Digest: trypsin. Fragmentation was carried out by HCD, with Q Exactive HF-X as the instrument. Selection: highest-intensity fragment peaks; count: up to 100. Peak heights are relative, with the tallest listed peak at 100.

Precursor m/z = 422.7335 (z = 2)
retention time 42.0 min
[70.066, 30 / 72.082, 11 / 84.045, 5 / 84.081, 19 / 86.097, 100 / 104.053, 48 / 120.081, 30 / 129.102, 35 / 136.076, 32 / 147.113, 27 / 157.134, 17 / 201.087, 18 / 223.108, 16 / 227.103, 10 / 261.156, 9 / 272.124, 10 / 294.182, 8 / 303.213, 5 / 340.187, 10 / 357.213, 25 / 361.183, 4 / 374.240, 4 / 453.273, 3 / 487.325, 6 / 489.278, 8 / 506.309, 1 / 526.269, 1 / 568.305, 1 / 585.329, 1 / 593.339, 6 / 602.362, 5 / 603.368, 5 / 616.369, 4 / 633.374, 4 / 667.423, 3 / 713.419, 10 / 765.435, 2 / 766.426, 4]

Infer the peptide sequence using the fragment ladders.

Charge 2+ and m/z 422.7335 put the neutral mass of the precursor at 843.452 Da.

The y series is read from the C-terminus and starts from water plus a proton (19.018):
y1 147.113: +128.095 = K
y2 261.156: +114.043 = N
y3 374.240: +113.084 = L/I
y4 487.325: +113.085 = L/I
y5 616.369: +129.044 = E
y6 713.419: +97.050 = P
Interval from the last y ion to the full peptide (MH+): 131.04 = M

Peptide: MPELLNK | calculated mass: 843.452 Da. The masses do not tell L from I, so that choice is not read from the ladders.

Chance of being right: 98%
Peak annotations: 70.066: P immonium; 84.045: E-18 immonium; 84.081: K-17 immonium; 86.097: L/I immonium; 104.053: M immonium; 129.102: y1-18; 147.113: y1; 227.103: PE internal; 261.156: y2; 340.187: PEL internal; 357.213: y6(2+); 374.240: y3; 453.273: PELL internal; 487.325: y4; 616.369: y5; 713.419: y6